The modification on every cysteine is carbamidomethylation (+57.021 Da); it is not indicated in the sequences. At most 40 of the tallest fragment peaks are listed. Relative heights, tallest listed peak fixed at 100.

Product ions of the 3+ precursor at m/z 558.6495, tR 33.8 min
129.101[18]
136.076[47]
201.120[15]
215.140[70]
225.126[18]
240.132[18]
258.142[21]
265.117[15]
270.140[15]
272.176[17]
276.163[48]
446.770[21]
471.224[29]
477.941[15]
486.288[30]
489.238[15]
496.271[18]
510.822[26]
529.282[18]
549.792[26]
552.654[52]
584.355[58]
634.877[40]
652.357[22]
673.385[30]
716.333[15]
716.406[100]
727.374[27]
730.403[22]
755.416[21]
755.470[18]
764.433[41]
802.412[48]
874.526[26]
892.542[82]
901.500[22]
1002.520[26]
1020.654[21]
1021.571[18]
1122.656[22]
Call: ELYTFKHRIPLEK (near certain, 99%)
Chemical formula: C79H124N20O20
Mass error: -2.0 ppm
Matched intensity: 62%
Bond coverage: 8 of 12
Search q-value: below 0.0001
Explained peaks: 486.288 is y_4, 755.470 is y_6 +RI, 892.542 is y_7 +H, 446.770 is y_7^2, 510.822 is y_8^2 +K, 584.355 is y_9^2 +F, 634.877 is y_10^2 +T, 716.406 is y_11^2 +Y, 477.941 is y_11^3, 764.433 is b_12^2, 129.101 is y_1-H2O, 258.142 is y_2-H2O, 874.526 is y_7-H2O, 225.126 is b_2-H2O, 489.238 is b_4-H2O, 529.282 is b_8-H2O^2, 755.416 is b_12-H2O^2, 215.140 is a_2, 552.654 is parent-H2O^3, 265.117 is YT internal, 136.076 is Imm-Y

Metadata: In terms of species, the sample is from Cyprinus carpio. Recorded for this sample: material: skin mucus; treatment: non-exposed control; group: non-exposed control. Digestion protease: trypsin. Data acquired on TripleTOF 5600.